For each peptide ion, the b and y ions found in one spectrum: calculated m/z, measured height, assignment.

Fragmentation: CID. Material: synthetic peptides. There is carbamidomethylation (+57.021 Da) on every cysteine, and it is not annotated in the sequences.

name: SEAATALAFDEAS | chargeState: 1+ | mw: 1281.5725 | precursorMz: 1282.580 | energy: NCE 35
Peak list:
531.241: 22 = b6; 568.225: 22 = y5;
639.262: 22 = y6; 644.325: 110 = b7;
715.362: 187 = b8; 752.346: 110 = y7;
823.383: 55 = y8; 862.430: 209 = b9;
924.431: 55 = y9; 977.457: 242 = b10;
995.468: 22 = y10; 1066.505: 33 = y11;
1106.500: 583 = b11; 1177.537: 1000 = b12;
1195.548: 33 = y12
END

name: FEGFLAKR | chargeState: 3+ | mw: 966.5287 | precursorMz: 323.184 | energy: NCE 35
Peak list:
244.171: 10 = y4++; 277.118: 170 = b2;
303.214: 10 = y2; 317.705: 120 = y5++;
346.216: 1000 = y6++; 374.251: 30 = y3;
410.737: 520 = y7++; 487.335: 20 = y4
END

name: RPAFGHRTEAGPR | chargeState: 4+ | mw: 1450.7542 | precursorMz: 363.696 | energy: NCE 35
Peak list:
136.589: 10 = y2++; 165.100: 20 = y3++;
175.119: 30 = y1; 200.619: 10 = y4++;
222.787: 20 = b6+++; 236.637: 20 = b4++;
254.161: 220 = b2; 262.812: 10 = y7+++;
265.148: 100 = b5++; 272.172: 90 = y2;
274.821: 60 = b7+++; 308.498: 640 = y8+++;
315.664: 50 = y6++; 325.198: 860 = b3;
327.506: 420 = y9+++; 329.193: 180 = y3;
333.677: 50 = b6++; 351.518: 310 = b9+++;
375.197: 110 = b10+++; 376.528: 150 = y10+++;
393.714: 210 = y7++; 394.204: 250 = b11+++;
400.230: 410 = y4; 411.728: 30 = b7++;
432.558: 170 = y12+++; 462.252: 780 = b8++;
472.267: 150 = b4; 490.755: 1000 = y9++;
526.773: 110 = b9++; 529.288: 180 = b5;
562.291: 30 = b10++; 564.289: 170 = y10++;
590.802: 30 = b11++; 599.807: 40 = y11++;
630.321: 20 = y6; 648.334: 70 = y12++
END

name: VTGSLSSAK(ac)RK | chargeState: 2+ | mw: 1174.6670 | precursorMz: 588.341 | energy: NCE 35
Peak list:
201.123: 100 = b2; 258.145: 60 = b3;
303.214: 70 = y2; 316.198: 40 = y5++;
345.177: 90 = b4; 359.714: 80 = y6++;
416.256: 90 = y7++; 458.261: 90 = b5;
459.772: 180 = y8++; 473.319: 180 = y3;
488.283: 1000 = y9++; 515.288: 50 = b10++;
538.807: 980 = y10++; 544.357: 210 = y4;
545.293: 100 = b6; 631.389: 380 = y5;
632.325: 90 = b7; 703.362: 60 = b8;
718.421: 940 = y6; 831.505: 280 = y7;
873.468: 60 = b9; 918.537: 70 = y8;
975.558: 340 = y9; 1029.569: 110 = b10;
1076.606: 20 = y10
END

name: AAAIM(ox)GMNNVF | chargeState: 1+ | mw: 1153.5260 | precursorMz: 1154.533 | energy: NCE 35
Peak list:
474.238: 20 = b5; 662.300: 70 = b7;
681.302: 20 = y6; 776.343: 70 = b8;
828.338: 110 = y7; 890.386: 100 = b9;
941.422: 50 = y8; 989.454: 1000 = b10;
1012.459: 70 = y9
END

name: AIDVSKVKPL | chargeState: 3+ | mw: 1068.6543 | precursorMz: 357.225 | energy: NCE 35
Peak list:
185.128: 120 = b2; 229.155: 20 = y2;
300.155: 30 = b3; 336.226: 10 = y6++;
385.760: 60 = y7++; 443.274: 1000 = y8++;
456.318: 20 = y4; 469.787: 20 = b9++;
486.256: 10 = b5; 499.816: 210 = y9++
END

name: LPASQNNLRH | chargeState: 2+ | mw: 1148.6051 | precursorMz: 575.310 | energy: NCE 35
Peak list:
211.144: 40 = b2; 282.181: 40 = b3;
312.178: 100 = y2; 369.213: 10 = b4;
425.262: 40 = y3; 434.723: 80 = y7++;
470.241: 160 = y8++; 497.272: 30 = b5;
497.775: 130 = b9++; 518.768: 1000 = y9++;
539.305: 80 = y4; 611.315: 20 = b6;
653.348: 130 = y5; 725.358: 20 = b7;
781.406: 80 = y6; 838.442: 20 = b8;
868.438: 170 = y7; 939.476: 150 = y8;
994.543: 250 = b9; 1036.528: 10 = y9
END